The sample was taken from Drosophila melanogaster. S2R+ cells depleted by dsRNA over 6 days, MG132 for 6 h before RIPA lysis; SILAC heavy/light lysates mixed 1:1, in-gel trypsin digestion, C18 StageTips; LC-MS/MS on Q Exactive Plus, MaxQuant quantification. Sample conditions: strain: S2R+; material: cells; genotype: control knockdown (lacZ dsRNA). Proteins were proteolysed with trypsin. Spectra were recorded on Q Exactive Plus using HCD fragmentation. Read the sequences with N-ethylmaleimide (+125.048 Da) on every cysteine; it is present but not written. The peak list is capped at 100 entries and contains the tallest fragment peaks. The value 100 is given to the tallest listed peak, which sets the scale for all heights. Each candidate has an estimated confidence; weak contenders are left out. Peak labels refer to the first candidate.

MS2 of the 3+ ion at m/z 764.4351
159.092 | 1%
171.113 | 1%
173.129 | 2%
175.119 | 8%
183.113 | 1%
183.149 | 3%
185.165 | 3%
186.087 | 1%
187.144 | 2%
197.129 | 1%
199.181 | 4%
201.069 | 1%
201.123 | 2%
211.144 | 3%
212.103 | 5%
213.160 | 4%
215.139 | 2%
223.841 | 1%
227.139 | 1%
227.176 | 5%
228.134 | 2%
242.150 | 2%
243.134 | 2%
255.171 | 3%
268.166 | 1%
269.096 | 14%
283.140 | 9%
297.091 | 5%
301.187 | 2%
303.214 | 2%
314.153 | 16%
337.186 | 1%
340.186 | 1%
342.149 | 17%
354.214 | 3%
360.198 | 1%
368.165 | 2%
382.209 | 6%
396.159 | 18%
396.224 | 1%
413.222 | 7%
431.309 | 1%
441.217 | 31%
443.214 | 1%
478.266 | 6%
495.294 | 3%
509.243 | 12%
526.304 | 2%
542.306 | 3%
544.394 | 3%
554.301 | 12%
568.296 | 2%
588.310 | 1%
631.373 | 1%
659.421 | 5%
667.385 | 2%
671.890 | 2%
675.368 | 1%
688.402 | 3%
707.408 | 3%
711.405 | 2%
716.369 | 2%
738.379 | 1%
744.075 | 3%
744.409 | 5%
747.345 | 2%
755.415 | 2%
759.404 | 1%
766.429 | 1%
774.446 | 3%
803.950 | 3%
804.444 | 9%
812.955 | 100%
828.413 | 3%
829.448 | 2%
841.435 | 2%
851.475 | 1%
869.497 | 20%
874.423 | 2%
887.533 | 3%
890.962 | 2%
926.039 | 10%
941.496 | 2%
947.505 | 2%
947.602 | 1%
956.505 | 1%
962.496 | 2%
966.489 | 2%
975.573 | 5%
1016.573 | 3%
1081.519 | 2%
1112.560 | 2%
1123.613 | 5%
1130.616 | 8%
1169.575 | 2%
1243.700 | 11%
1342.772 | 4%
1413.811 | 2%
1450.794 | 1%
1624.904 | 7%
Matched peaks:
171.113 → int(AV)
175.119 → y1
183.149 → int(IP-CO)
185.165 → int(IV-CO)
186.087 → int(NA)
199.181 → int(LI-CO)
201.069 → a1
211.144 → int(IP)
212.103 → int(PN)
213.160 → int(IV)
215.139 → int(EL-CO)
227.176 → int(LI)
228.134 → int(LN)
243.134 → int(EL)
283.140 → int(PNA)
303.214 → y2
314.153 → a2
342.149 → b2
382.209 → int(PNAV)
396.224 → int(IPNA)
413.222 → a3
431.309 → y3
441.217 → b3
495.294 → int(PNAVL)
526.304 → a4
544.394 → y4
554.301 → b4
659.421 → y5
667.385 → b5
671.890 → y11²⁺
707.408 → y12²⁺
774.446 → y6
803.950 → y14-H2O²⁺
804.444 → y14-NH3²⁺
812.955 → y14²⁺
869.497 → y15²⁺
887.533 → y7
926.039 → y16²⁺
975.573 → y17²⁺
1016.573 → y8
1130.616 → y9
1243.700 → y10
1342.772 → y11
1413.811 → y12
1624.904 → y14
Proposed sequence: CIVLIPNAVLNELDDLKKR (prob. 90%)
Formula: C102H175N27O30S
Precursor mass error: +5.1 ppm
Matched intensity: 71%
Cleavages seen: 16 of 18
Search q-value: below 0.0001
Protein match: LD36341p (Smg5, Q9V414)
Position in protein: 1037-1055